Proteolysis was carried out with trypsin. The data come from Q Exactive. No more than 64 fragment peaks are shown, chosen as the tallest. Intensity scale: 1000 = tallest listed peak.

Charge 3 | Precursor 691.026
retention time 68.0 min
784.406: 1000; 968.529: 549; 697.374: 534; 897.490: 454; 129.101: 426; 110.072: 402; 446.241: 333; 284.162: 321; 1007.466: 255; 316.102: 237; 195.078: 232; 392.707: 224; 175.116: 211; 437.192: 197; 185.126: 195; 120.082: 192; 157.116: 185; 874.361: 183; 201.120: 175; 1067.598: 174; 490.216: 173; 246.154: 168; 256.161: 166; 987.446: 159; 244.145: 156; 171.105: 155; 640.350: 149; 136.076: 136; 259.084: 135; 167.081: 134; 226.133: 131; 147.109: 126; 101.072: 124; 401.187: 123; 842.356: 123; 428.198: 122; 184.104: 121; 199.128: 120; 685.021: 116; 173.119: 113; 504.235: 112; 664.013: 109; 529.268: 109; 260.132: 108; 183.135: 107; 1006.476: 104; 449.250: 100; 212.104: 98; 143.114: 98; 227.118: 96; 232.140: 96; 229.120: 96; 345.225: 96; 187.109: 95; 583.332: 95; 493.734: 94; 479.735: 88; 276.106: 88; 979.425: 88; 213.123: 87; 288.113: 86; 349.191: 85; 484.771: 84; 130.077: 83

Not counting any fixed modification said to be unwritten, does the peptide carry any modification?
Yes. Modification(s): oxidation on M2.

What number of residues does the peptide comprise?
Number of residues: 20.

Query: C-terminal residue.
The residue is arginine (R).

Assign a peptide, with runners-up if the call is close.
QM[+15.9949]GLSDKDIVALSGGHTLGR
Confidence in the match: confident, 99%

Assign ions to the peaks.
a1	101.072
immonium H	110.072
y3++	173.119
b2-CH4SO	212.104
internal DI	229.120
y2	232.140
y3	345.225
y7++	349.191
y8++	392.707
b4-H2O	428.198
b8-H2O++	437.192
y9++	449.250
y10++	484.771
b9-H2O++	493.734
y5	583.332
y6	640.350
precursor-H2O+++	685.021
y7	697.374
y8	784.406
b8-NH3	874.361
y9	897.490
y10	968.529
b9-NH3	987.446
y11	1067.598

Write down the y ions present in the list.
y2, y3, y5, y6, y7, y8, y9, y10 and y11.

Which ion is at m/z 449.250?
Ion y9++ is the peak at m/z 449.250: the last 9 residues (LSGGHTLGR), charge 2+.